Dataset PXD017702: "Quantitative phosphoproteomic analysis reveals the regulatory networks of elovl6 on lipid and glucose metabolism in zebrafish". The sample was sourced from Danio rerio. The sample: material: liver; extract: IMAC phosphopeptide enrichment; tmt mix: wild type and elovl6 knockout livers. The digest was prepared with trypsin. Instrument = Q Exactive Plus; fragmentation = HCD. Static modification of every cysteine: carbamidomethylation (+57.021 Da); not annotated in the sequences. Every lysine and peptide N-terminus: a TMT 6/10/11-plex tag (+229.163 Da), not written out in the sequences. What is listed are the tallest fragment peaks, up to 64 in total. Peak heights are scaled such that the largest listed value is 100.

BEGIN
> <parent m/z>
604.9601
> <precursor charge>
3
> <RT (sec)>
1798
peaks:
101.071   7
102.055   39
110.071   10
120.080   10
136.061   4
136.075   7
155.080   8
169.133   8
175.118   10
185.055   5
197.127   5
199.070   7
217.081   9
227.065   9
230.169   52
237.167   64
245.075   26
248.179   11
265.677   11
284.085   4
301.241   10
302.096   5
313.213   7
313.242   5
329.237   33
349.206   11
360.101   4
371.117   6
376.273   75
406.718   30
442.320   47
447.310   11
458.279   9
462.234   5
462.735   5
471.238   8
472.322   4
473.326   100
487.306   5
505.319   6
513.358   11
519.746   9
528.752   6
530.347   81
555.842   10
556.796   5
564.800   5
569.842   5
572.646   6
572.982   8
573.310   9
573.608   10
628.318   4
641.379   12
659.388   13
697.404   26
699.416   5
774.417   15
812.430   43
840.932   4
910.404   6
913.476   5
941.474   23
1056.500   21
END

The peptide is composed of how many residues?
A total of 12 residues.

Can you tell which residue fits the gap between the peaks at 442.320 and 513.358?
A gap of 71.038 fits alanine (A), residue mass 71.037.

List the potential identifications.
VLAS(+79.97)DDEDEGPK, 0.99

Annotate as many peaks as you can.
102.055 Imm-E, 155.080 int. GP, 217.081 int. DE-CO, 227.065 int. DE-H2O, 230.169 cleaved tag, 237.167 y2^2, 245.075 int. DE, 265.677 y3^2, 284.085 int. DEG-H2O, 301.241 a1, 302.096 int. DEG, 329.237 b1, 360.101 int. DDE, 376.273 y1, 442.320 b2, 473.326 y2, 513.358 b3, 530.347 y3, 641.379 y4-H2O, 659.388 y4, 697.404 b5-H3PO4, 774.417 y5, 812.430 b6-H3PO4, 910.404 b6, 941.474 b7-H3PO4, 1056.500 b8-H3PO4